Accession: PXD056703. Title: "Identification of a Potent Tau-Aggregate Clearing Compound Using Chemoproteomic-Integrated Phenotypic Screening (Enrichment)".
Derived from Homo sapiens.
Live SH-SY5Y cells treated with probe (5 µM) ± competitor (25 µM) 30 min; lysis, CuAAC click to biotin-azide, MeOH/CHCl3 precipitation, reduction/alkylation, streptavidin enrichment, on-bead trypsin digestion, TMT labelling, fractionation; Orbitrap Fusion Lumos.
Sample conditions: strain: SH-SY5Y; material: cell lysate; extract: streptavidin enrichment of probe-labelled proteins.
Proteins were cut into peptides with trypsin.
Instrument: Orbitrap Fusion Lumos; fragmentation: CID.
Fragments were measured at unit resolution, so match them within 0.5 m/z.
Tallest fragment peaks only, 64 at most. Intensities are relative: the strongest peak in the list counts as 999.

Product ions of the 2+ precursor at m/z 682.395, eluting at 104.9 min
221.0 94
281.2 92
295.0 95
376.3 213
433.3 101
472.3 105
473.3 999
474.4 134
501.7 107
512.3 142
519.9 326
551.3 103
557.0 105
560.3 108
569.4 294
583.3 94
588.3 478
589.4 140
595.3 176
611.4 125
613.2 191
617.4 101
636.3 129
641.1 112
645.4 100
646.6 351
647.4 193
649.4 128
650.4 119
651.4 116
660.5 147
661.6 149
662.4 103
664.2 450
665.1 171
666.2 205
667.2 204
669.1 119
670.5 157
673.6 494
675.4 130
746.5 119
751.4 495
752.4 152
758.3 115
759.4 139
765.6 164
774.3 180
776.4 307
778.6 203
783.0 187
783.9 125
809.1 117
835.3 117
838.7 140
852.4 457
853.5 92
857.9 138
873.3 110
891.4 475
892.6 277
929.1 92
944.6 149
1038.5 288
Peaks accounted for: 376.3 (y1); 473.3 (y2); 588.3 (y3); 751.4 (y4); 852.4 (y5); 1038.5 (y6); 519.9 (y6^2); 569.4 (y7^2); 512.3 (b4); 613.2 (b5); 776.4 (b6); 891.4 (b7); 595.3 (b5-H2O); 758.3 (b6-H2O); 873.3 (b7-H2O); 673.6 (precursor-H2O^2); 474.4 (y2 isotope); 589.4 (y3 isotope); 752.4 (y4 isotope); 853.5 (y5 isotope)
Proposed peptides:
1) LLVWTYDPK(tmt), 99%
Share of listed intensity explained: 48% | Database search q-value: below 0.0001 | Neutral mass: 1362.775 Da